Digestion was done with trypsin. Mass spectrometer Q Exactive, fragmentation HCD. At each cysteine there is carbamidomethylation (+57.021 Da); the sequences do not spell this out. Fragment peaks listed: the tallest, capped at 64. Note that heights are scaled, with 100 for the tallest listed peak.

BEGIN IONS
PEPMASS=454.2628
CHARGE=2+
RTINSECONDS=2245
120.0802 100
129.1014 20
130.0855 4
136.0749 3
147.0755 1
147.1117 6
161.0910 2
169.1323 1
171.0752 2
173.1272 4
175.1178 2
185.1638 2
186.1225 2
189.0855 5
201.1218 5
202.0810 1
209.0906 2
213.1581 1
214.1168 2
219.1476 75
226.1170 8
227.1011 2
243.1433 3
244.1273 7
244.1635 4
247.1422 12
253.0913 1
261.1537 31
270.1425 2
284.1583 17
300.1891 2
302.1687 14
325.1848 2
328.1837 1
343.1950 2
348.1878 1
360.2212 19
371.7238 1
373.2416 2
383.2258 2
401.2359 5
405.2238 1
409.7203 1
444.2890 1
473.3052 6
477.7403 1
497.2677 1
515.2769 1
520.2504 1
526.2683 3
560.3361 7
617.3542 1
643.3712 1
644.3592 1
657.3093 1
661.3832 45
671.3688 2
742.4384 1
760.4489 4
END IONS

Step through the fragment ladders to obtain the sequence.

Neutral mass 906.511 Da (precursor m/z 454.2628, 2+).

The y ladder begins at 19.018 (water plus a proton) and is read from the C-terminus:
y1 147.1117: +128.0939 = K
y2 261.1537: +114.0420 = N
y3 360.2212: +99.0675 = V
y4 473.3052: +113.0840 = L/I
y5 560.3361: +87.0309 = S
y6 661.3832: +101.0471 = T
y7 760.4489: +99.0657 = V
The gap from the last y ion to the whole peptide (MH+) is 147.07, which corresponds to F

Stepping through the b ions from the N-terminus, beginning from a proton (1.007):
b2 247.1422: +246.1349 = perhaps F + V (order unknown)
b3 348.1878: +101.0456 = T

Result: FVTSIVNK, 906.517 Da (calculated). Caveat: nothing in these steps tells L from I.

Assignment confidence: good
Assigned peaks: {"imm F": 120.0802, "y1-18": 129.1014, "y1-17": 130.0855, "y1": 147.1117, "internal TS-28": 161.0910, "internal TS-18": 171.0752, "internal VT-28": 173.1272, "internal IV-28": 185.1638, "internal VN-28": 186.1225, "internal TS": 189.0855, "internal VT": 201.1218, "internal IV": 213.1581, "internal VN": 214.1168, "a2": 219.1476, "y2-18": 243.1433, "y2-17": 244.1273, "b2": 247.1422, "y2": 261.1537, "internal TSI-18": 284.1583, "internal SIV": 300.1891, "internal TSI": 302.1687, "y3-17": 343.1950, "b3": 348.1878, "y3": 360.2212, "y7-18^2+": 371.7238, "internal VTSI": 401.2359, "y4": 473.3052, "y5": 560.3361, "y6-18": 643.3712, "y6-17": 644.3592, "y6": 661.3832, "y7-18": 742.4384, "y7": 760.4489}